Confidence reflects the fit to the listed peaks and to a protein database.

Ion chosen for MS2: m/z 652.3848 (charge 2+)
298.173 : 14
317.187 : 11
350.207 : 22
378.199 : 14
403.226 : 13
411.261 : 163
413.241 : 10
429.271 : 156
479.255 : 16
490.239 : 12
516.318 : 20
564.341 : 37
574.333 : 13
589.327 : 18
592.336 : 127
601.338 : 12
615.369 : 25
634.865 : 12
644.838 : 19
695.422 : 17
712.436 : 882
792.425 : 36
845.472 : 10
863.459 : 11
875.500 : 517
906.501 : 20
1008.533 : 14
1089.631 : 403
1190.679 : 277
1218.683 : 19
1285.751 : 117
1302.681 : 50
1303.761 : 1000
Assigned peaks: 403.226 = y3, 411.261 = b3-H2O, 429.271 = b3, 516.318 = y4, 564.341 = a4, 592.336 = b4, 712.436 = y6, 875.500 = y7, 1089.631 = y8, 1190.679 = y9, 1303.761 = parent
First choice: ITK(+86.04)YPVLVER
Conf.: fairly confident
Could also be: none close
Molecular formula: C61H102N14O17 | Precursor error: +0.2 ppm | Share of listed intensity explained: 88% | Backbone bonds with an ion: 6 of 9 | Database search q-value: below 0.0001 | Precursor neutral mass: 1302.755 Da | Residues whose order the peaks leave open: P5-V6, V8-R10

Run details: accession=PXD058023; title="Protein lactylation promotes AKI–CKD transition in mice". The sample analysed here came from Mus musculus. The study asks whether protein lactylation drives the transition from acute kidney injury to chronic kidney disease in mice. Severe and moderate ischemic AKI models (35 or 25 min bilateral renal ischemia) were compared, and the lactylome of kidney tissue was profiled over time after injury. Kidney tissue ground in liquid nitrogen and lysed in 8 M urea with deacetylase inhibitors (NAM, TSA). Proteins reduced with DTT, alkylated with iodoacetamide and digested with trypsin. Lactyl-lysine peptides enriched, analysed by LC-MS/MS on a timsTOF Pro. Sample details: material: kidney. Digestion protease: trypsin. The mass spectrometer used for acquisition was timsTOF Pro. Fragments with a clear isotope pattern were recalculated as singly charged ions.